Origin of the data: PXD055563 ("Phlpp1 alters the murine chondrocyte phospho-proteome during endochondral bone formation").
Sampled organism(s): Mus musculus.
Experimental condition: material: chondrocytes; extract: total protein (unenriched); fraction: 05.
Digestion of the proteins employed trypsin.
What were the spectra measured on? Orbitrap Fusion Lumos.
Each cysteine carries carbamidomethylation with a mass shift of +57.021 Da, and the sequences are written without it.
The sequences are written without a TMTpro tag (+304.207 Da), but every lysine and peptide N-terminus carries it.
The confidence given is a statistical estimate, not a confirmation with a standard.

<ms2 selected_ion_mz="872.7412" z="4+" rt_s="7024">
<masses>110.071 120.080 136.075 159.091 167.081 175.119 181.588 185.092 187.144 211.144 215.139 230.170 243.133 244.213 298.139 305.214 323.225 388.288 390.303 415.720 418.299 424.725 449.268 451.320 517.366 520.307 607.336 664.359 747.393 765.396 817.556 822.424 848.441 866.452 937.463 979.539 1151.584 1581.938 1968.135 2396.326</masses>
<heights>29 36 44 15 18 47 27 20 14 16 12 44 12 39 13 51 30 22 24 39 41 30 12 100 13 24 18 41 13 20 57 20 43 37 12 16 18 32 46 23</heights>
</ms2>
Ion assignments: 175.119 = y1, 305.214 = tag ion, 449.268 = b2, 520.307 = b3, 607.336 = b4, 664.359 = b5, 747.393 = b6-H2O, 817.556 = y4, 848.441 = b7-H2O, 866.452 = b7, 979.539 = b8, 1581.938 = y11, 1968.135 = y14, 2396.326 = y18
Suggested sequence: GSASGTTLLEALDCILPPTRPTDKPLR
Match confidence: fairly high, 90%
PTMs: only the fixed ones | Elemental formula: C140[13C]14H261N37[15N]4O47S | Calculated mass: 3486.9365 Da | Share of listed intensity explained: 39% | Bond coverage: 11 of 26 | Source protein: Elongation factor 1-alpha 1 (Eef1a1, P10126) | Residues: 221-247 | Organism: Mus musculus | Peptide ends: one end was not made by the enzyme | Order not fixed by the main ion series: G1-S2, E10-D13, C14-L16, P17-D23, K24-L26